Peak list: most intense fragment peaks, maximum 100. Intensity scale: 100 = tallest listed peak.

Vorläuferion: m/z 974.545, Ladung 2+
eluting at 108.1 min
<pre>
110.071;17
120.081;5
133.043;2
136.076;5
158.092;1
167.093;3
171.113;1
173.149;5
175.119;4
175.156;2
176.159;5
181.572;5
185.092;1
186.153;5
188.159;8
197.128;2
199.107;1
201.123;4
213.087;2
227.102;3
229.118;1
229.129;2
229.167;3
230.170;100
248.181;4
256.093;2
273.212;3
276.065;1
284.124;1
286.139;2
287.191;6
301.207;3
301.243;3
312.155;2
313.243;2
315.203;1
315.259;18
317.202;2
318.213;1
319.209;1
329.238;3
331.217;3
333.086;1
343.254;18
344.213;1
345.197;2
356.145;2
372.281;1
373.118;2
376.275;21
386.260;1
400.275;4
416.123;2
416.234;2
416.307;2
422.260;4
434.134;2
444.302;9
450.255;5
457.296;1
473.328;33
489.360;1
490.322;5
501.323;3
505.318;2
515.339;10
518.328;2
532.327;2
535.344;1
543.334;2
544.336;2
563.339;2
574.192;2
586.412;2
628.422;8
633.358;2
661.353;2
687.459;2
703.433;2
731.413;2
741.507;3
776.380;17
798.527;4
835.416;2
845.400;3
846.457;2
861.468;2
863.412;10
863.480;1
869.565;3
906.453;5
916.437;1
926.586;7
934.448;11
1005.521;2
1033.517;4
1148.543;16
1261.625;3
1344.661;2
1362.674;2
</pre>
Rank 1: [TMT6plex]-ITGC[Carbamidomethyl]DSAVDLTLPK[TMT6plex]
Match probability: 99%
Theoretical neutral mass: 1947.0753 Da; Share of listed intensity explained: 58%; Bonds covered: 13 of 13; Protein's organism: Mus musculus; Measured neutral mass: 1947.075 Da; Stretches of unproven order: none
Explained peaks: imm(C(cam)) 133.04, tag ion 230.17, internal AVD 286.14, a1 315.26, internal GC[Carbamidomethyl]D 333.09, b1 343.25, y1 376.28, a2 416.31, internal TGC[Carbamidomethyl]D 434.13, b2 444.30, y2 473.33, b3 501.32, y3 586.41, a4 633.36, b4 661.35, y4 687.46, b5 776.38, a6 835.42, b6-H2O 845.40, b6 863.41, a7 906.45, b7-H2O 916.44, b7 934.45, a8 1005.52, b8 1033.52, b9 1148.54, b10 1261.63, b11-H2O 1344.66, b11 1362.67

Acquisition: Organism of origin: Mus musculus. Conditions of this sample: strain: C57BL/6J background; material: hippocampus; time: postnatal day 20; extract: total proteome (phospho-enrichment flow-through), high-pH reversed-phase fraction; tmt mix: 5 control and 5 Ndr1/2 double knockout hippocampi; fraction: high-pH fraction 4. Protease for the digest: trypsin. Acquired on Orbitrap Eclipse with HCD.